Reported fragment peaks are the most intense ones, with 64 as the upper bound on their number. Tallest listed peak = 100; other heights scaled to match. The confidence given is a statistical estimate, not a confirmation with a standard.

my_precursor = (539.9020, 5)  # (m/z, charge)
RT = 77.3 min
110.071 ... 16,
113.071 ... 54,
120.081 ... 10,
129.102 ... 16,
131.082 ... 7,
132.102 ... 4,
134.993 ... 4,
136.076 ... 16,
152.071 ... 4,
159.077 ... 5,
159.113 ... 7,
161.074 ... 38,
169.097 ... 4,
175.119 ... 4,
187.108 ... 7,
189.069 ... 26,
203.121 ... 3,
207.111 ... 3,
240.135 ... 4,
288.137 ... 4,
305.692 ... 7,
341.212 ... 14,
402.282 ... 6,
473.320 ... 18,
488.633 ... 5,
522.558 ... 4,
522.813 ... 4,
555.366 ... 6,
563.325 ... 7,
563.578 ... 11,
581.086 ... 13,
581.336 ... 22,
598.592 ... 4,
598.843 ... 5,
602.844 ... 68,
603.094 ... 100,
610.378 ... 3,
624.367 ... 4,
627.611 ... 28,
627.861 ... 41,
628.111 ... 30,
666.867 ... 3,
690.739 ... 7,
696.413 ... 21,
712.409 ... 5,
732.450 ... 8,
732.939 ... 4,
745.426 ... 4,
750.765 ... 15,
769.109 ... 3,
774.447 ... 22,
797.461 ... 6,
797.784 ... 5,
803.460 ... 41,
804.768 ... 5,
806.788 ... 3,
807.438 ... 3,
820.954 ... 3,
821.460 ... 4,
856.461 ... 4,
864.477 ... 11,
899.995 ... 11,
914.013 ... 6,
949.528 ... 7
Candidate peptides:
1) GMVSAYPRQLESLIRLAEAHAKVR, probable
Modified residues: none
Formula: C118H199N37O33S
Theoretical neutral mass: 2694.4752 Da
Precursor error: -0.6 ppm
Share of listed intensity explained: 33%
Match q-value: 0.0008
Peaks accounted for: 803.460 y_21^3; 161.074 a_2; 189.069 b_2; 774.447 y_20^3; 696.413 y_18^3; 473.320 y_4; 136.076 immonium Y; 110.071 immonium H; 750.765 y_19^3; 341.212 y_6^2; 864.477 y_8-NH3; 732.450 y_13^2; 305.692 y_5^2; 402.282 y_3; 488.633 y_13^3; 175.119 y_1; 288.137 b_3; 610.378 y_5

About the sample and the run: Species in the dataset: Escherichia coli and Homo sapiens. The sample: strain: A549; material: cells. Protease treatment was omitted before the peptides were measured. Acquisition details: instrument Orbitrap Exploris 480, fragmentation HCD.